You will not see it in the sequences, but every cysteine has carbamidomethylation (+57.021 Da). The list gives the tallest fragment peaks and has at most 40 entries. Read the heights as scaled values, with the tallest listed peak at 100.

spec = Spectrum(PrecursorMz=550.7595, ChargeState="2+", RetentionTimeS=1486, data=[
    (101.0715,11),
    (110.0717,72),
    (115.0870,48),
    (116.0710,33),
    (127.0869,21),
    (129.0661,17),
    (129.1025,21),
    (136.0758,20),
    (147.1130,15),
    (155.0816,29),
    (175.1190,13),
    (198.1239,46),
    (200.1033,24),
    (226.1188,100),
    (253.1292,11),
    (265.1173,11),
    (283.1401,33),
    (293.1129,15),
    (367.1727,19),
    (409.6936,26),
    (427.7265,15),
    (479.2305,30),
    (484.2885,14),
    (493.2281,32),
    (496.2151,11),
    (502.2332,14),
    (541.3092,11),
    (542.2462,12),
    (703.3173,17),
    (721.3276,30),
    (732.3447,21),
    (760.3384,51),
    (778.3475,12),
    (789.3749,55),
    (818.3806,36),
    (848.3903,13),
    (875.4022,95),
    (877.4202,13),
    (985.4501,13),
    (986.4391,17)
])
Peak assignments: 116.0710 [y1]; 253.1292 [y2]; 367.1727 [y4]; 496.2151 [y5]; 721.3276 [y7]; 818.3806 [y8]; 409.6936 [y8^2]; 875.4022 [y9]; 502.2332 [y10^2]; 226.1188 [b2]; 283.1401 [b3]; 848.3903 [b9]; 985.4501 [b10]; 493.2281 [b10^2]; 986.4391 [y10-NH3]; 198.1239 [a2]; 542.2462 [p-NH3^2]; 127.0869 [int(GP-CO)]; 155.0816 [int(GP)]; 101.0715 [imm. Q]; 110.0717 [imm. H]
Proposed sequence: PQGPPQQ[Deamidated]GGHP 0.95
Mods: deamidation on Q7 | Theoretical neutral mass: 1099.5047 Da | Intensity explained: 62% | Bonds covered: 8 of 10 | Protein: Salivary acidic proline-rich phosphoprotein 1/2 (PRH1, P02810) | Taxon: Homo sapiens | Measured neutral mass: 1099.504 Da | Residues the ladder does not order: P5-Q6

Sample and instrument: This one is from Homo sapiens. Sample conditions: material: saliva; clinical group: healthy; fraction: 1. Which fragmentation method? HCD.